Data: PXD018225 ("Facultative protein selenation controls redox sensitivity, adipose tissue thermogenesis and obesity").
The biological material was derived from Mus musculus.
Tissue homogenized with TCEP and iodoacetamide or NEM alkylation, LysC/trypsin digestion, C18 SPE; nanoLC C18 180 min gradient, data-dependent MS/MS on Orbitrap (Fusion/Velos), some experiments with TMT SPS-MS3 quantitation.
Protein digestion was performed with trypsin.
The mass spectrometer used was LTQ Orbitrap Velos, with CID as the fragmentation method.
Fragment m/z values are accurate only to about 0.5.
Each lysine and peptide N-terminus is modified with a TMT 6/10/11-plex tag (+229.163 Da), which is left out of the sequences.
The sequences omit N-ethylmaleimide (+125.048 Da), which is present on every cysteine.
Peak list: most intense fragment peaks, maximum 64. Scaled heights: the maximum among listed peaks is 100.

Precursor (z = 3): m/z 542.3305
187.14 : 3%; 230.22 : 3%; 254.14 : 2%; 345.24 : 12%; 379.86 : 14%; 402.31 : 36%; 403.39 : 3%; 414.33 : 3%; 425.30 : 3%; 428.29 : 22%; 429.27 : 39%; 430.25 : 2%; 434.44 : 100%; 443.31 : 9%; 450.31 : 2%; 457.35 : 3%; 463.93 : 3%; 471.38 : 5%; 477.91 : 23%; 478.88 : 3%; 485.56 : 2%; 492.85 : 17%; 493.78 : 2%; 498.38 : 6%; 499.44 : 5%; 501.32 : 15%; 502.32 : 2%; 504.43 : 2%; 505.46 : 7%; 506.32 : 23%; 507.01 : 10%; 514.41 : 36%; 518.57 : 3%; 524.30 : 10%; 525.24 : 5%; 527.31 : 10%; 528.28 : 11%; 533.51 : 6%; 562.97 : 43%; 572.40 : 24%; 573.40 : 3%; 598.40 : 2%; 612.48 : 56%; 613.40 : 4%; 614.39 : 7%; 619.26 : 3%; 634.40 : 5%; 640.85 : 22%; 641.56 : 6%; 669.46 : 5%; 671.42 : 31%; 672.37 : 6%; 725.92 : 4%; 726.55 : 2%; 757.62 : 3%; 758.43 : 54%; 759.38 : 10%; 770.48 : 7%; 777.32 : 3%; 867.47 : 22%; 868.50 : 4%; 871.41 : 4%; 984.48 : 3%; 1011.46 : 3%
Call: GVSVWPVGLVGGLR
Confidence: firm
Elemental formula: C73[13C]4H126N19[15N]O18
Monoisotopic mass: 1623.9664 Da
Precursor mass error: +2.0 ppm
Matched intensity: 70%
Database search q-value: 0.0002
Protein match: Galactosylgalactosylxylosylprotein 3-beta-glucuronosyltransferase 3 (B3gat3, P58158)
Protein positions: 212-225
Residues whose order the peaks leave open: G1-V4
Labelled peaks:
187.14 : 3% ?; 230.22 : 3% ?; 254.14 : 2% ?; 345.24 : 12% y3; 379.86 : 14% b5(2+); 402.31 : 36% y4; 403.39 : 3% y4 iso1; 414.33 : 3% ?; 425.30 : 3% ?; 428.29 : 22% b6(2+); 429.27 : 39% ?; 430.25 : 2% ?; 434.44 : 100% y9(2+); 443.31 : 9% ?; 450.31 : 2% ?; 457.35 : 3% ?; 463.93 : 3% ?; 471.38 : 5% ?; 477.91 : 23% b7(2+); 478.88 : 3% ?; 485.56 : 2% ?; 492.85 : 17% ?; 493.78 : 2% ?; 498.38 : 6% ?; 499.44 : 5% ?; 501.32 : 15% y5; 502.32 : 2% y5 iso1; 504.43 : 2% ?; 505.46 : 7% ?; 506.32 : 23% b8(2+); 507.01 : 10% ?; 514.41 : 36% ?; 518.57 : 3% ?; 524.30 : 10% ?; 525.24 : 5% ?; 527.31 : 10% y10(2+); 528.28 : 11% ?; 533.51 : 6% ?; 562.97 : 43% b9(2+); 572.40 : 24% b4; 573.40 : 3% b4 iso1; 598.40 : 2% ?; 612.48 : 56% b10(2+); 613.40 : 4% ?; 614.39 : 7% y6; 619.26 : 3% ?; 634.40 : 5% ?; 640.85 : 22% b11(2+); 641.56 : 6% ?; 669.46 : 5% b12(2+); 671.42 : 31% y7; 672.37 : 6% y7 iso1; 725.92 : 4% b13(2+); 726.55 : 2% ?; 757.62 : 3% ?; 758.43 : 54% b5; 759.38 : 10% b5 iso1; 770.48 : 7% y8; 777.32 : 3% ?; 867.47 : 22% y9; 868.50 : 4% y9 iso1; 871.41 : 4% ?; 984.48 : 3% ?; 1011.46 : 3% ?